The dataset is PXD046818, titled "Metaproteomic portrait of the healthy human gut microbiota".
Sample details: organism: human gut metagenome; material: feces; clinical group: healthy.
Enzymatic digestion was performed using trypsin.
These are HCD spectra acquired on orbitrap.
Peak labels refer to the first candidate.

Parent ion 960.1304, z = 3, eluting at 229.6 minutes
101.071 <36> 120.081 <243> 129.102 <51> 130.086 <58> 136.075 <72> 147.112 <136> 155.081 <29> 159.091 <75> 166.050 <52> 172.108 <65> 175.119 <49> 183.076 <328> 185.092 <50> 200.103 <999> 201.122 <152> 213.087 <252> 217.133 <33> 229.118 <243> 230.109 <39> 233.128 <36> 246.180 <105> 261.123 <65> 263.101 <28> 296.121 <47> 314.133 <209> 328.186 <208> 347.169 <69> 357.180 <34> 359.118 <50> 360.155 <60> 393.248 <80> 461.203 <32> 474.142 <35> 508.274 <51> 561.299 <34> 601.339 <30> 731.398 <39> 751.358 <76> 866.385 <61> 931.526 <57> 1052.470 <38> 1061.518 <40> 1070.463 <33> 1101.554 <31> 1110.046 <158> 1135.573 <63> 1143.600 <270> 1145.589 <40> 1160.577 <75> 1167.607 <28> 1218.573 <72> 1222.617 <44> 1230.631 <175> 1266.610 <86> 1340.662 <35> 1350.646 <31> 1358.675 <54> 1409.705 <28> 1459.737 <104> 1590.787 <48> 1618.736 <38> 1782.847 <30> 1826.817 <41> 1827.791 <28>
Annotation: Q immonium (101.07); F immonium (120.08); y1-H2O (129.10); y1-NH3 (130.09); Y immonium (136.08); y1 (147.11); int(PG) (155.08); W immonium (159.09); a2 (172.11); b2-NH3 (183.08); int(PD-CO) (185.09); b2 (200.10); int(PD) (213.09); int(PY-CO) (233.13); y2 (246.18); int(PY) (261.12); int(DF) (263.10); int(PDT-H2O) (296.12); int(PDT) (314.13); b3 (347.17); int(DNE) (359.12); int(FPD) (360.16); y3 (393.25); int(FPDT) (461.20); int(DNED) (474.14); y4 (508.27); int(PYIAR) (601.34); y6 (751.36); y7 (866.39); y8 (1052.47); y18++ (1061.52); y19++ (1110.05); y20++ (1160.58); y22++ (1266.61); b12-NH3 (1340.66); y14 (1618.74)
Plausible peptides:
  AQFPDTPYIARPGNINAWDNEDFVK | high, 99%
PTMs: none
Formula: C131H188N34O40
Monoisotopic mass: 2877.3722 Da
Share of listed intensity explained: 65%
Bond coverage: 13 of 24